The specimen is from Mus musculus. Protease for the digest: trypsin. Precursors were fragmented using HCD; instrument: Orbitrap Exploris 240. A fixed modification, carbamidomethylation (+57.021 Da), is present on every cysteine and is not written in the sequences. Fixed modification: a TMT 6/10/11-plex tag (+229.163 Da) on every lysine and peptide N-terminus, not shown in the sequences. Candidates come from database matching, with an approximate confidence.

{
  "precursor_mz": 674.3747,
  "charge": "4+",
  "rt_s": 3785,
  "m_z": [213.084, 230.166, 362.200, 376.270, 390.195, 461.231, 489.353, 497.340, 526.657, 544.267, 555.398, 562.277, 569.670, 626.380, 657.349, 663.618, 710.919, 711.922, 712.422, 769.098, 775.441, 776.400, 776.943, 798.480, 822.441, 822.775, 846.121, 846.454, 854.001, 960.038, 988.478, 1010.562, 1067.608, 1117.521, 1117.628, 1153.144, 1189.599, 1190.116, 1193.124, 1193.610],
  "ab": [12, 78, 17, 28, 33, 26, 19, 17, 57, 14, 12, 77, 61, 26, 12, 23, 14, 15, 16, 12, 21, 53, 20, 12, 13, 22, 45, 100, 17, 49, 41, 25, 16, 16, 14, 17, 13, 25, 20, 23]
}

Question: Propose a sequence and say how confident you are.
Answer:
- CATITPDEARVEEFKLK (firm)

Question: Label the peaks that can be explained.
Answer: 376.270 -> y1, 489.353 -> y2, 497.340 -> y4 2+, 626.380 -> y6 2+, 526.657 -> y9 3+, 854.001 -> y10 2+, 569.670 -> y10 3+, 960.038 -> y12 2+, 1010.562 -> y13 2+, 1117.628 -> y15 2+, 1153.144 -> y16 2+, 769.098 -> y16 3+, 390.195 -> b1, 461.231 -> b2, 562.277 -> b3, 776.400 -> b5, 988.478 -> b7, 1117.521 -> b8, 544.267 -> b3-H2O, 657.349 -> b4-H2O, 362.200 -> a1, 213.084 -> PD internal, 230.166 -> tag ion

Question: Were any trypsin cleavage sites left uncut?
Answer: It contains 2, located after R10 and K15.

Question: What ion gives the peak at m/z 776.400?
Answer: m/z 776.400, ion b5, the first 5 residues (CATIT), charge 1+.

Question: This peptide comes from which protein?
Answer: Isocitrate dehydrogenase [NADP], mitochondrial (Idh2, P54071), residues 113 to 129.

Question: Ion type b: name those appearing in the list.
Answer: b1, b2, b3, b5, b7 and b8.